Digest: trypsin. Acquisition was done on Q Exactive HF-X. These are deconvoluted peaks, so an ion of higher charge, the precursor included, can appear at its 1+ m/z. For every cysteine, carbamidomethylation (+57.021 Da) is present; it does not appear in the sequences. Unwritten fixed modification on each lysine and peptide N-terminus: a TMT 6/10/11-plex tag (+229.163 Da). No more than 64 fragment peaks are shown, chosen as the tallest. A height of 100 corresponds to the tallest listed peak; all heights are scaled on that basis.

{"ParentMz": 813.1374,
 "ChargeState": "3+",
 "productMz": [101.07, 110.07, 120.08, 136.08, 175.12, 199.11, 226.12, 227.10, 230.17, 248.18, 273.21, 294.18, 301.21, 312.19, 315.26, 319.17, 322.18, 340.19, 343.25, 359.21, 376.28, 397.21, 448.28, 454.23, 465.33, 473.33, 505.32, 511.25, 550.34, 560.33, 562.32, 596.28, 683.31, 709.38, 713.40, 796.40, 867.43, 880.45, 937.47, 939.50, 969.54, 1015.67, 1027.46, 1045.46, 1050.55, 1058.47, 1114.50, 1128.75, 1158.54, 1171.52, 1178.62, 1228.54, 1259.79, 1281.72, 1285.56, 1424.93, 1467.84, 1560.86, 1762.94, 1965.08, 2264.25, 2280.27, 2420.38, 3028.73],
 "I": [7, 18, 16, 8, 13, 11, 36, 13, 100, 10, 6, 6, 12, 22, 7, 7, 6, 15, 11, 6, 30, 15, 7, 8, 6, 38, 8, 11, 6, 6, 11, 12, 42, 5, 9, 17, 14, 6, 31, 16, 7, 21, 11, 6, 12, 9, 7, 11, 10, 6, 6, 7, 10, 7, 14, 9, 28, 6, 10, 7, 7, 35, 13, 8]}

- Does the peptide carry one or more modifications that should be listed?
  No, none.

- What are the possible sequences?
  * AFNFGNGLQMLGQKPK (almost certain)

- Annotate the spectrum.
  230.17 = cleaved tag, 473.33 = y2, 937.47 = b7, 376.28 = y1, 1015.67 = y5, 120.08 = Imm-F, 1050.55 = b8, 301.21 = b1, 1128.75 = y6, 562.32 = b3, 1259.79 = y7, 448.28 = b2, 1965.08 = b14, 101.07 = Imm-Q, 273.21 = a1, 1178.62 = b9, 880.45 = b6, 709.38 = b4

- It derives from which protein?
  Fatty acid CoA ligase Acsl3 (ACSL3, O95573), residues 144 to 159.

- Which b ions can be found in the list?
  b1, b2, b3, b4, b6, b7, b8, b9 and b14.